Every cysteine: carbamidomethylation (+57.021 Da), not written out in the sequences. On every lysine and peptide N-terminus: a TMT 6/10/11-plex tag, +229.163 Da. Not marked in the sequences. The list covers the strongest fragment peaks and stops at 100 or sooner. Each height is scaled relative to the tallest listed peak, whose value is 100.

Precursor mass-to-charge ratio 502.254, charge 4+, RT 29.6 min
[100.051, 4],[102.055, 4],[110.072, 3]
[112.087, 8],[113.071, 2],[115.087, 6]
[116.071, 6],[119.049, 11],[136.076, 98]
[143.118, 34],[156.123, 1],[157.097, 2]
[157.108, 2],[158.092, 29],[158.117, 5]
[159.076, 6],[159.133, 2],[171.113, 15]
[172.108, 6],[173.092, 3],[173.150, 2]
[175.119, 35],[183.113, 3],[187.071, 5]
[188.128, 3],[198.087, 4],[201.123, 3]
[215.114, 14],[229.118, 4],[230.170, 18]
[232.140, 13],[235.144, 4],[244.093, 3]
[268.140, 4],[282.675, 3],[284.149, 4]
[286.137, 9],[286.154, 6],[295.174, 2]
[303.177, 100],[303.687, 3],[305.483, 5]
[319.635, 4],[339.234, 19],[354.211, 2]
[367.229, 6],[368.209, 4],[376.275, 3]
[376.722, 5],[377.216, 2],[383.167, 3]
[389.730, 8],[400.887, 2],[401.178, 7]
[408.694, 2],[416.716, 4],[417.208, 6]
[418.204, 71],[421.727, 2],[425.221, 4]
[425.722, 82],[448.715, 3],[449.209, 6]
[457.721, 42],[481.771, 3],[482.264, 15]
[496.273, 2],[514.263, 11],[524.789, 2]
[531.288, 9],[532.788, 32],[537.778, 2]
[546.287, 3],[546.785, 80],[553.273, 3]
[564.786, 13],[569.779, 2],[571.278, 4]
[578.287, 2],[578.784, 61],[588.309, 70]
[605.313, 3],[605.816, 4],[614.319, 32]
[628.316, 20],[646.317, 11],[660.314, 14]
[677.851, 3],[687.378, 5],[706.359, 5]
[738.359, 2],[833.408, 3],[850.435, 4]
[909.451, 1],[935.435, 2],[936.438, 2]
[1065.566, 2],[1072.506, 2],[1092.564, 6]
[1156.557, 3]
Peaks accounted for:
102.06  immonium E
110.07  immonium H
112.09  immonium R-NH3
136.08  immonium Y
143.12  int(GL-CO)
157.10  int(VG)
157.11  y(1)-H2O
158.09  y(1)-NH3
159.08  int(DA-CO)
171.11  int(GL)
175.12  y(1)
187.07  int(DA)
201.12  int(DL-CO)
215.11  y(2)-NH3
229.12  int(DL)
230.17  cleaved tag
232.14  y(2)
244.09  int(DAG)
286.14  int(GLD)
286.15  y(3)-NH3
303.18  y(3)
305.48  b(5) 3+
339.23  a(1)
367.23  b(1)
401.18  y(4)-NH3
416.72  y(8)-H2O 2+
417.21  y(8)-NH3 2+
418.20  y(4)
425.72  y(8) 2+
448.72  b(5)-H2O 2+
449.21  b(5)-NH3 2+
457.72  b(5) 2+
514.26  b(2)
531.29  y(5)
537.78  y(10)-H2O 2+
546.79  y(10) 2+
569.78  b(7)-H2O 2+
571.28  y(6)-NH3
578.78  b(7) 2+
588.31  y(6)
660.31  b(8) 2+
687.38  y(7)
738.36  b(10) 2+
833.41  y(8)-NH3
850.44  y(8)
1092.56  y(10)
1156.56  b(7)
Match: HM[+15.9949]REDLEYVGLDAGR, near certain
Modifications: oxidation on M2 | Elemental formula: C82[13C]4H137N24[15N]O28S | Theoretical neutral mass: 2004.9890 Da | Share of listed intensity explained: 77% | Bonds covered: 11 of 14 | Protein match: CLIP-associating protein 1 (Clasp1, A0A087WNW8) | Protein positions: 641-655 | Species: Mus musculus

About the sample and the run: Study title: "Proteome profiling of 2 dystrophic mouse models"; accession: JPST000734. Sample origin: Mus musculus. Sample conditions: strain: C57BL/6 background; material: tibialis anterior muscle; health: mixed: healthy and Duchenne muscular dystrophy models; multiplexed genotypes: wild type, mdx, mdx52 (3 mice each); fraction: IEF fraction 64. The proteins were cleaved with trypsin. Acquired on Q Exactive with HCD.